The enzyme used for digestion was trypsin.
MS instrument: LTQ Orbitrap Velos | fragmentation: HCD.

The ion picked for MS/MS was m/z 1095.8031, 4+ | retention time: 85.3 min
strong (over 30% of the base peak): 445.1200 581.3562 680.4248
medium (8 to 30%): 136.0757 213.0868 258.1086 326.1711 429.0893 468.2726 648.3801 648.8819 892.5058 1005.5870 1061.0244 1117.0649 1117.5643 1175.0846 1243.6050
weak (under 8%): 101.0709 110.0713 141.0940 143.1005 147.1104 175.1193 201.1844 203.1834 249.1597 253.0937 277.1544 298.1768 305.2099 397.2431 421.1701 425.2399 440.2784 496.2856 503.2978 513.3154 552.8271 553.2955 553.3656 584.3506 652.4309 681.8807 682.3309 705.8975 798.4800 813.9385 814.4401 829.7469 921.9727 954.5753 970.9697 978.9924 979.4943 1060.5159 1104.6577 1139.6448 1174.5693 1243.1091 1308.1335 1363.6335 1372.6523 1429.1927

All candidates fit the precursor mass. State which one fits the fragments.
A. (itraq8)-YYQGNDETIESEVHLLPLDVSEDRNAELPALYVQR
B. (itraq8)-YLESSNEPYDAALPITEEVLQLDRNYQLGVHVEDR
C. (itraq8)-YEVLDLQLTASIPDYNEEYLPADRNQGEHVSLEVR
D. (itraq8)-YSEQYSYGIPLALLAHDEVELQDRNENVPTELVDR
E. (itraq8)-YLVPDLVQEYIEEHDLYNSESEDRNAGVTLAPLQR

(itraq8)-YLVPDLVQEYIEEHDLYNSESEDRNAGVTLAPLQR, listed as E. Matched b and y ion counts: 3 for A, 3 for B, 2 for C, 2 for D and 21 for E.

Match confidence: 0.99
Assigned peaks: 101.07 immonium Q, 110.07 immonium H, 136.08 immonium Y, 175.12 y(1), 213.09 int PD, 249.16 int YI-CO, 253.09 int HD, 258.11 int QE, 277.15 int YI, 305.21 tag ion, 326.17 int PDL, 421.17 int QEY, 425.24 int LVPD, 440.28 a(1), 468.27 b(1), 496.29 y(4)-NH3, 513.32 y(4), 553.30 int PDLVQ, 553.37 a(2), 581.36 b(2), 584.35 y(5), 648.38 y(12)^2, 648.88 y(12)^2 iso1, 652.43 a(3), 680.42 b(3), 682.33 int PDLVQE, 705.90 y(13)^2, 798.48 y(7), 813.94 y(15)^2, 892.51 b(5), 921.97 y(17)^2, 954.58 y(9), 978.99 y(18)^2, 1005.59 b(6), 1060.52 y(19)^2, 1061.02 y(19)^2 iso1, 1104.66 b(7), 1117.06 y(20)^2, 1117.56 y(20)^2 iso1, 1139.64 y(11), 1174.57 y(21)^2, 1243.11 y(22)^2, 1243.61 y(22)^2 iso1, 1363.63 y(24)-NH3^2